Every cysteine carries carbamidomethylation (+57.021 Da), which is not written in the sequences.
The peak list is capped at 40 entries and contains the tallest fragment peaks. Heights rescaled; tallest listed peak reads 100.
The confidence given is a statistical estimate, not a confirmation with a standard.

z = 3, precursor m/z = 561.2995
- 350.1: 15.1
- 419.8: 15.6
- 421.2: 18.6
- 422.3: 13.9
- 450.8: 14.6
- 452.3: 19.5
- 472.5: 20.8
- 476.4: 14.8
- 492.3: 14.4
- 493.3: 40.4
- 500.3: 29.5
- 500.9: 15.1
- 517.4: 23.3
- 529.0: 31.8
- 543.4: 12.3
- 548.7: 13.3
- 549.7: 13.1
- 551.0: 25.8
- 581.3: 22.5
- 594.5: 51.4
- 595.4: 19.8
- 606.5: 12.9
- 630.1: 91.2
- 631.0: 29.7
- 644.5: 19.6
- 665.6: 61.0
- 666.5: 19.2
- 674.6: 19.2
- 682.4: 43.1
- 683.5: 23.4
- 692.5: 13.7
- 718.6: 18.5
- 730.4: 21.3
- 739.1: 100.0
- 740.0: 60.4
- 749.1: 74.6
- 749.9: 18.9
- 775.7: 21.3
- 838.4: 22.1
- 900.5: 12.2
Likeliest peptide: ALLNSM[Oxidation]VVGVTEGFTK (prob. 90%)
Mods: oxidation on M6
Elemental formula: C74H124N18O24S
Theoretical neutral mass: 1680.8757 Da
Precursor mass error: +0.6 ppm
Intensity explained: 16%
Cleavages seen: 5 of 15
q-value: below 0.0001
Measured neutral mass: 1680.877 Da
Residues whose order the peaks leave open: A1-V8, G9-V10, F14-K16
What each peak is: [(419.8, "y8(2+)"), (452.3, "y4"), (500.9, "b10(2+)"), (581.3, "y5"), (644.5, "b13(2+)"), (682.4, "y6"), (683.5, "y6+i"), (838.4, "y8")]

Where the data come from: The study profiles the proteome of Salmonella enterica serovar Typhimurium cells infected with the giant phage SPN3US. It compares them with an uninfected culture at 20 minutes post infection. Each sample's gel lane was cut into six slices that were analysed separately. The digestion used trypsin. MS/MS acquired on LTQ Orbitrap Velos. Low-resolution MS/MS; allow 0.5 m/z on fragment masses.